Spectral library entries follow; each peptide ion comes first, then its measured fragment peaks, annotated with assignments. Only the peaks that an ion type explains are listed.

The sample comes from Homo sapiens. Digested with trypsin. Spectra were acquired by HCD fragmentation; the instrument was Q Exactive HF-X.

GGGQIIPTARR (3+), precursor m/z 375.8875
84.045/140 "immonium Q-NH3"
86.097/999 "immonium L/I"
87.056/305 "a2"
101.071/161 "immonium Q"
112.087/60 "immonium R-NH3"
115.050/491 "b2"
145.097/124 "int(TA-CO)"
158.091/51 "y1-NH3"
172.071/154 "b3"
173.092/68 "int(TA)"
175.119/456 "y1"
186.087/347 "int(GQ)"
199.180/233 "int(II-CO)"
227.175/69 "int(II)"
243.107/56 "int(GGQ)"
292.169/99 "y5-NH3²⁺"
299.169/52 "int(GQI)"
300.127/51 "b4"
357.224/603 "y6²⁺"
413.767/508 "y7²⁺"
469.282/401 "y8-NH3²⁺"
477.796/77 "y8²⁺"
506.307/158 "y9²⁺"
583.331/86 "y5-NH3"
600.358/241 "y5"
Reliability: 0.99